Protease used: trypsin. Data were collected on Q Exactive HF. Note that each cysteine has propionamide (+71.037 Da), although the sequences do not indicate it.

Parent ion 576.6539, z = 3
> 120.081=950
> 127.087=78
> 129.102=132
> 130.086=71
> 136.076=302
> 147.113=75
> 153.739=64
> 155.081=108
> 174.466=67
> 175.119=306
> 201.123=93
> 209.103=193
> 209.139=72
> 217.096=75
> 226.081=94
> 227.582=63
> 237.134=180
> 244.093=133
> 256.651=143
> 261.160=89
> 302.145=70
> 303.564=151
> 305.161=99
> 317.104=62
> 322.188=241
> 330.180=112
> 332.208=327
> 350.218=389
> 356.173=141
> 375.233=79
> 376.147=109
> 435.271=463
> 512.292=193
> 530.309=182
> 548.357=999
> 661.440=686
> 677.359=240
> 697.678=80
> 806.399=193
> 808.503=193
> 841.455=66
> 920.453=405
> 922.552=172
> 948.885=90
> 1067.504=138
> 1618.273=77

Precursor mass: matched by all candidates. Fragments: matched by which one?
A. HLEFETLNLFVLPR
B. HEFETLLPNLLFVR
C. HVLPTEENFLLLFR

Option C.

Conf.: 99%
Interpreted peaks: F immonium 120.08; y1 175.12; a2 209.14; EN-H2O internal 226.08; b2 237.13; EN internal 244.09; FL internal 261.16; y2-NH3 305.16; y2 322.19; b6-H2O++ 330.18; b3-H2O 332.21; b3 350.22; y3 435.27; b5-H2O 530.31; y4 548.36; y5 661.44; b6 677.36; b7 806.40; y6 808.50; b8 920.45; y7 922.55; b9 1067.50